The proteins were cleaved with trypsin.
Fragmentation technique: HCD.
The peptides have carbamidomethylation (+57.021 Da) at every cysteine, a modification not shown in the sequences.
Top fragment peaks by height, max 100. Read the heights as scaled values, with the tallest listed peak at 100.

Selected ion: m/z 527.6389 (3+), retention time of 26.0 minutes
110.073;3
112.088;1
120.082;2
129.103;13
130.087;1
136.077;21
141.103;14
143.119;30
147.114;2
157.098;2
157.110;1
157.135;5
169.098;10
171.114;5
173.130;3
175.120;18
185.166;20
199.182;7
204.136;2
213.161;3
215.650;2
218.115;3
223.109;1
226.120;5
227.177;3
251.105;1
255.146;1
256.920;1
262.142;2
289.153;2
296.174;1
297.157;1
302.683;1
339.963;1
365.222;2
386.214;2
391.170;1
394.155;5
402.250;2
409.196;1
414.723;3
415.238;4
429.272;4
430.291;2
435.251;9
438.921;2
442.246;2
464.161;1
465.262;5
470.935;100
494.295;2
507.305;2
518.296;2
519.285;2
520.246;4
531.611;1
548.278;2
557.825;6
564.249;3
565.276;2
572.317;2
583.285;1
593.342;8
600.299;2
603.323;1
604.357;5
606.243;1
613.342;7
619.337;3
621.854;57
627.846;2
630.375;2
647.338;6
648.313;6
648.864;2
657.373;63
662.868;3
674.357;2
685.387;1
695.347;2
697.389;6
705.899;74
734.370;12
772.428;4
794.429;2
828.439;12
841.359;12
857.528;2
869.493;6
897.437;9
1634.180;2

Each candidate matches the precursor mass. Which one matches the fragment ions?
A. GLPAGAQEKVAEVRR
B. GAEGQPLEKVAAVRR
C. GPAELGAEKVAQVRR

Candidate A. Ion matches (b and y): 12 for A, 3 for B and 4 for C.

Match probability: 0.99
Annotated peaks: 112.088 -> immonium R-NH3; 141.103 -> internal-PA-CO; 143.119 -> a2; 157.110 -> y1-H2O; 169.098 -> internal-PA; 171.114 -> b2; 175.120 -> y1; 215.650 -> y3^2+; 226.120 -> internal-PAG; 297.157 -> internal-PAGA; 365.222 -> y6^2+; 429.272 -> y7^2+; 430.291 -> y3; 470.935 -> y13^3+; 557.825 -> y9^2+; 593.342 -> y10^2+; 613.342 -> y5-NH3; 621.854 -> y11^2+; 630.375 -> y5; 648.864 -> y12-NH3^2+; 657.373 -> y12^2+; 697.389 -> y13-NH3^2+; 705.899 -> y13^2+